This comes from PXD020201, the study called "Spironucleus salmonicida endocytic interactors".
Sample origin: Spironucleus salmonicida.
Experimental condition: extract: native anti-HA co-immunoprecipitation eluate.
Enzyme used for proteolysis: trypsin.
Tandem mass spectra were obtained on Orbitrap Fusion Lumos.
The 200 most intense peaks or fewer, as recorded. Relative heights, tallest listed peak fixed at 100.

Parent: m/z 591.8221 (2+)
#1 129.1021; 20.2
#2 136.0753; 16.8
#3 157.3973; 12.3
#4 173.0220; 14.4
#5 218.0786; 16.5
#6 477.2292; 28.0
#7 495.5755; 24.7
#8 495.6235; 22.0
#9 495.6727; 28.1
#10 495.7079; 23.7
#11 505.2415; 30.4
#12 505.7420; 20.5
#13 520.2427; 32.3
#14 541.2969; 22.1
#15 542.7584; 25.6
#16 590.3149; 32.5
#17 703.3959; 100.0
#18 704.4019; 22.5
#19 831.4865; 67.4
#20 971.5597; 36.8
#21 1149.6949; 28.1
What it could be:
- TSYKLLNSEK (90%)
Mods: none
Theoretical neutral mass: 1181.6292 Da
Matched intensity: 44%
Bond coverage: 4 of 9
Peak assignments: y_1-H2O (129.10); immonium Y (136.08); y_4 (477.23); y_9^2 (541.30); y_6 (703.40); y_6+i (704.40); y_7 (831.49)